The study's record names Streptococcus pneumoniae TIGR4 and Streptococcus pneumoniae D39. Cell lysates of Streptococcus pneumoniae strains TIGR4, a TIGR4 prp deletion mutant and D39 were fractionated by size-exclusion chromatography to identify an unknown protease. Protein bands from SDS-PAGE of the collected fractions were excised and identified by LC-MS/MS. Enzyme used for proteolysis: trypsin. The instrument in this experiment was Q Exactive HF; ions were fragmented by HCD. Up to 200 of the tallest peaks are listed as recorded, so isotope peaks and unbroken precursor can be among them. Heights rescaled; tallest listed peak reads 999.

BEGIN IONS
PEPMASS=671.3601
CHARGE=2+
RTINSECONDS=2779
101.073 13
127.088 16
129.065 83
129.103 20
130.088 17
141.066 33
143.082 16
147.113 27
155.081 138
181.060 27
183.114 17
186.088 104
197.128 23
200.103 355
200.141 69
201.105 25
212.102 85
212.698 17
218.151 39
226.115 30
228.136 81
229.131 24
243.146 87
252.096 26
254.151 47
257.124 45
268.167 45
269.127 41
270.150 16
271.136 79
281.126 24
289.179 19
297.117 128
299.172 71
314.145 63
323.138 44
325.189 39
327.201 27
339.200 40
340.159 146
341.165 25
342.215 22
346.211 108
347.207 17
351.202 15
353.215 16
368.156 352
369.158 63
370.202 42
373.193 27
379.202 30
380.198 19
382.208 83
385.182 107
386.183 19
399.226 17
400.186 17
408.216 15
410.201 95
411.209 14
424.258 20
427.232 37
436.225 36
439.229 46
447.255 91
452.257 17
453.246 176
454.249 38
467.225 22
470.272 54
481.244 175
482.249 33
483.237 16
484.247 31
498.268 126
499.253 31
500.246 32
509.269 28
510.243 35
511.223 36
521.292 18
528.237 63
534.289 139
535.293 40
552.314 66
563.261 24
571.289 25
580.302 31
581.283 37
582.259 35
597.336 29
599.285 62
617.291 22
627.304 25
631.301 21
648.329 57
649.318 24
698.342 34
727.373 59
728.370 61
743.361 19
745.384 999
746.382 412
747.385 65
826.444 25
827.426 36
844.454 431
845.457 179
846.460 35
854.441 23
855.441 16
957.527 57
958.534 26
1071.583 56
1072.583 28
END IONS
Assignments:
- 147.11: y1 +K
- 218.15: y2 +A
- 346.21: y4 +GA
- 447.26: y5 +T
- 534.29: y6 +S
- 648.33: y7 +N
- 745.38: y8 +P
- 373.19: y8++
- 844.45: y9 +V
- 957.53: y10 +I
- 1071.58: y11 +N
- 129.07: b2 +AG
- 200.10: b3 +A
- 271.14: b4 +A
- 385.18: b5 +N
- 498.27: b6 +I
- 597.34: b7 +V
- 129.10: y1-H2O
- 130.09: y1-NH3
- 200.14: y2-H2O
- 631.30: y7-NH3
- 727.37: y8-H2O
- 826.44: y9-H2O
- 827.43: y9-NH3
- 470.27: y10-H2O++
- 368.16: b5-NH3
- 481.24: b6-NH3
- 580.30: b7-NH3
- 101.07: a2
- 243.15: a4
- 143.08: int(AA)
- 186.09: int(AN)
- 197.13: int(VP)
- 212.10: int(PN)
- 228.14: int(NI)
- 257.12: int(AAN)
- 299.17: int(ANI)
- 314.15: int(GAAN)
- 327.20: int(NIV)
- 424.26: int(NIVP)
- 528.24: int(PNSTGA)
- 201.11: b3 isotope
- 369.16: b5-NH3 isotope
- 386.18: b5 isotope
- 482.25: b6-NH3 isotope
- 535.29: y6 isotope
- 746.38: y8 isotope
- 747.39: y8 2nd isotope
- 845.46: y9 isotope
- 846.46: y9 2nd isotope
- 958.53: y10 isotope
- 1072.58: y11 isotope
Best candidate: AGAANIVPNSTGAAK
ID confidence: 99%
PTMs: none
Theoretical neutral mass: 1340.7048 Da
Bonds covered: 12 of 14
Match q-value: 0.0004
Protein: Glyceraldehyde-3-phosphate dehydrogenase (gap, A0A0H2ZNS0)
Residues: 201-215